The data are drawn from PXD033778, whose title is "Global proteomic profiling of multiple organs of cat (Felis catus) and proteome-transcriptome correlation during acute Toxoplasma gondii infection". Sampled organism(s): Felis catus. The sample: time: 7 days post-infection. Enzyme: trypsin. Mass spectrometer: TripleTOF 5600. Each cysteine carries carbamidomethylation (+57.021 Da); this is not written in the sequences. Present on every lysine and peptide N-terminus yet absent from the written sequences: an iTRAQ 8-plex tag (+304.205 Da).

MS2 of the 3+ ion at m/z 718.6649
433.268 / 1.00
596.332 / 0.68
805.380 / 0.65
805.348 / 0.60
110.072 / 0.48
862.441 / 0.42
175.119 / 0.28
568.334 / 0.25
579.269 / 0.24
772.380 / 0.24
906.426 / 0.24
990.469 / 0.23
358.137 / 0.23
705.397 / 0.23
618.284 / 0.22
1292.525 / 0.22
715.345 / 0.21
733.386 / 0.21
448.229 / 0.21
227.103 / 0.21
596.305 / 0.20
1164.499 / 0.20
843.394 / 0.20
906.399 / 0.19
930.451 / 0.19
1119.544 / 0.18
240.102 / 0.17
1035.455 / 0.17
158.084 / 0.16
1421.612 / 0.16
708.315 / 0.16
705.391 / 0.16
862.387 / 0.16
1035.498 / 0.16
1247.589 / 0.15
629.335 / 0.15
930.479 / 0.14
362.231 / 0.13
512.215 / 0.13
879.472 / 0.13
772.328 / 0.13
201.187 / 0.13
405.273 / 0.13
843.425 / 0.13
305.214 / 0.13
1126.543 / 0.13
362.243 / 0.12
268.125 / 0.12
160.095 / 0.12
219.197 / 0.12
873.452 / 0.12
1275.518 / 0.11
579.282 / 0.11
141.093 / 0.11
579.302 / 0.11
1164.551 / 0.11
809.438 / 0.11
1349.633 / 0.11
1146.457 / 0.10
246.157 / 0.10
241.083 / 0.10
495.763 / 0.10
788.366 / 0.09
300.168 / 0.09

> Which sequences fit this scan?
QYHEQEETPEMMAAR (firm)

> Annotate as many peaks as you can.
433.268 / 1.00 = b1+
596.332 / 0.68 = b2+
805.380 / 0.65 = y7+
805.348 / 0.60 = none
110.072 / 0.48 = imm H
862.441 / 0.42 = b4+
175.119 / 0.28 = y1+
568.334 / 0.25 = a2+
579.269 / 0.24 = y5+
772.380 / 0.24 = none
906.426 / 0.24 = y8+
990.469 / 0.23 = none
358.137 / 0.23 = none
705.397 / 0.23 = a3+
618.284 / 0.22 = none
1292.525 / 0.22 = none
715.345 / 0.21 = b9-NH3++
733.386 / 0.21 = b3+
448.229 / 0.21 = y4+
227.103 / 0.21 = internal PE
596.305 / 0.20 = none
1164.499 / 0.20 = y10+
843.394 / 0.20 = none
906.399 / 0.19 = none
930.451 / 0.19 = none
1119.544 / 0.18 = b6+
240.102 / 0.17 = none
1035.455 / 0.17 = y9+
158.084 / 0.16 = none
1421.612 / 0.16 = y12+
708.315 / 0.16 = y6+
705.391 / 0.16 = none
862.387 / 0.16 = none
1035.498 / 0.16 = none
1247.589 / 0.15 = none
629.335 / 0.15 = none
930.479 / 0.14 = none
362.231 / 0.13 = none
512.215 / 0.13 = none
879.472 / 0.13 = none
772.328 / 0.13 = none
201.187 / 0.13 = none
405.273 / 0.13 = a1+
843.425 / 0.13 = none
305.214 / 0.13 = intact tag
1126.543 / 0.13 = none
362.243 / 0.12 = none
268.125 / 0.12 = none
160.095 / 0.12 = none
219.197 / 0.12 = none
873.452 / 0.12 = none
1275.518 / 0.11 = y11-NH3+
579.282 / 0.11 = none
141.093 / 0.11 = none
579.302 / 0.11 = b2-NH3+
1164.551 / 0.11 = none
809.438 / 0.11 = none
1349.633 / 0.11 = b8+
1146.457 / 0.10 = none
246.157 / 0.10 = y2+
241.083 / 0.10 = none
495.763 / 0.10 = none
788.366 / 0.09 = b10++
300.168 / 0.09 = y3-NH3+

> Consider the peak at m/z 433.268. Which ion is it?
The ion b1+ accounts for m/z 433.268: the first residue (Q), charge 1+.